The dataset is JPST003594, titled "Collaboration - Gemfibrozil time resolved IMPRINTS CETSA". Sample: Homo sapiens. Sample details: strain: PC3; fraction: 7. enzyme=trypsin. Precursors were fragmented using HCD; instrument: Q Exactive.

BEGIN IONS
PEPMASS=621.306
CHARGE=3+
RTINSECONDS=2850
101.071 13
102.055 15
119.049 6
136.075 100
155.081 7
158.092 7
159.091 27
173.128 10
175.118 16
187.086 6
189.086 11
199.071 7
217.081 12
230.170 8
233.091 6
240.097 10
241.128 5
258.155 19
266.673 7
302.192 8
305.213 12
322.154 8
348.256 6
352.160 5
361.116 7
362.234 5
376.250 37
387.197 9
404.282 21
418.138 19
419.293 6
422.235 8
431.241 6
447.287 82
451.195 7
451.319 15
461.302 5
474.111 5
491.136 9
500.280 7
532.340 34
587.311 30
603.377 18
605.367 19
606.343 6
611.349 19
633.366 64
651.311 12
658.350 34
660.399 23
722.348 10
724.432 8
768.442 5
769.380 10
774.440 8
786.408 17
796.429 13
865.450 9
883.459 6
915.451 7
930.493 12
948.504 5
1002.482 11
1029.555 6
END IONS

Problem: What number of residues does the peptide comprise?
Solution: 13 amino acid residues.

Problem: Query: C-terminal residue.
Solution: Arginine, R.

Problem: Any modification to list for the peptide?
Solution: Yes. Modification entry: a TMTpro tag on the N-terminus and oxidation on M12.

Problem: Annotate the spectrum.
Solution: 175.118 [y1], 322.154 [y2], 451.195 [y3], 651.311 [y5], 722.348 [y6], 376.250 [b1], 447.287 [b2], 633.366 [b3], 796.429 [b4], 883.459 [b5], 158.092 [y1-17], 258.155 [y2-64], 387.197 [y3-64], 500.280 [y4-64], 587.311 [y5-64], 658.350 [y6-64], 786.408 [y7-64], 915.451 [y8-64], 1002.482 [y9-64], 865.450 [b5-18], 348.256 [a1], 419.293 [a2], 605.367 [a3], 189.086 [int(SE-28)], 199.071 [int(SE-18)], 217.081 [int(SE)], 101.071 [Q immonium], 102.055 [E immonium], 136.075 [Y immonium], 159.091 [W immonium], 305.213 [tag ion]

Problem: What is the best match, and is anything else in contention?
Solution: {"[+304.2071]-AAWYSEQASIEM[+15.9949]R": 0.99}